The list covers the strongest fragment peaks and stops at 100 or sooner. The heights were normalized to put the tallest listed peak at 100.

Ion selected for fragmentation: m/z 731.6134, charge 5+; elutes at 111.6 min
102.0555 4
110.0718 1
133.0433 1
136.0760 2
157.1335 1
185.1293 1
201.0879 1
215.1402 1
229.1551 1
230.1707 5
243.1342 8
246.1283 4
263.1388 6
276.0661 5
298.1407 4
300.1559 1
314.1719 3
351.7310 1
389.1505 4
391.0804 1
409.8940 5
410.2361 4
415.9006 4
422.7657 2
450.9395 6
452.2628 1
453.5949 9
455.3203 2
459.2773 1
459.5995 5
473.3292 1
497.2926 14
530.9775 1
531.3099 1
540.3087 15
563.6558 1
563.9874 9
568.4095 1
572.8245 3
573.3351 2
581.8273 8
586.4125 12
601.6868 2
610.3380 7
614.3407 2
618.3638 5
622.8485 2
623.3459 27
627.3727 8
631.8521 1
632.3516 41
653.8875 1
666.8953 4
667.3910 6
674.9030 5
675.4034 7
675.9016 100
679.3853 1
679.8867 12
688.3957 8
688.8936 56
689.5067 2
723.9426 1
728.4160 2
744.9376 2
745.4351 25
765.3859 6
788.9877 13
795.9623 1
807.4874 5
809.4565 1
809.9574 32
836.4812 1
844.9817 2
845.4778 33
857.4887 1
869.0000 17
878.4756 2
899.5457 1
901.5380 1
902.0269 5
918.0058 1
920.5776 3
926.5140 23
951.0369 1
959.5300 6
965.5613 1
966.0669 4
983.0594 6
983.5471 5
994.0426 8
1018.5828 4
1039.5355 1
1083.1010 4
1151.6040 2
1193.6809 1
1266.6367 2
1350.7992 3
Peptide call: [TMT6plex]-K[TMT6plex]DGSASGTTLLEALDC[Carbamidomethyl]ILPPTRPTDK[TMT6plex]PL - 0.99
Modified residues: a TMT 6/10/11-plex tag on the N-terminus, a TMT 6/10/11-plex tag on K1, carbamidomethylation on C16 and a TMT 6/10/11-plex tag on K26; Elemental formula: C152[13C]12H276N37[15N]3O50S; Mass error: -0.3 ppm; Bond coverage: 17 of 27; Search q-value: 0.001; Source protein: Elongation factor 1-alpha 1 (Eef1a1, P10126); Position in protein: 219-246; Taxon: Mus musculus; Stretches of unproven order: K1-D2, G3-A5, S6-G7, P20-R22, P23-D25, P27-L28
Peak identities: 675.90 y10²⁺ | 688.89 b10²⁺ | 632.35 b9²⁺ | 845.48 b13²⁺ | 809.96 b12²⁺ | 623.35 b9-H2O²⁺ | 745.44 b11²⁺ | 926.51 y14²⁺ | 869.00 y13²⁺ | 788.99 y12²⁺ | 586.41 y3 | 679.89 b10-H2O²⁺ | 243.13 internal-LE | 581.83 b8²⁺ | 627.37 y9²⁺ | 667.39 y10-NH3²⁺ | 959.53 b15²⁺ | 450.94 y10³⁺ | 983.06 y15²⁺ | 230.17 cleaved tag | 276.07 internal-DC[Carbamidomethyl] | 902.03 b14²⁺ | 618.36 y9-H2O²⁺ | 389.15 internal-LDC[Carbamidomethyl] | 102.06 immonium E | 1018.58 y16²⁺ | 1083.10 y17²⁺ | 666.90 y10-H2O²⁺ | 1350.80 y10 | 314.17 internal-LEA | 572.82 b8-H2O²⁺ | 455.32 internal-K[TMT6plex]P | 201.09 internal-EA | 133.04 immonium C(cam) | 351.73 b2²⁺ | 899.55 y6 | 185.13 internal-AL | 157.13 internal-AL-CO | 1039.54 b16²⁺ | 229.16 y2 | 459.28 b5²⁺ | 918.01 y14-NH3²⁺ | 531.31 b7²⁺ | 452.26 internal-PPTR | 300.16 internal-ALD | 215.14 internal-TL | 679.39 y16³⁺

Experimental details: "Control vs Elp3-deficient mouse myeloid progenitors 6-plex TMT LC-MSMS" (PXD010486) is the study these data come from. Organism of origin: Mus musculus. Sample conditions: material: bone marrow myeloid progenitor cells (Lineage- Sca1- Kit+); genotypes mixed: control (Elp3 floxed) and Elp3-deficient (Elp3 floxed vav-iCre), 3 each. Peptides were produced with trypsin as the protease. Instrument for these spectra: Q Exactive.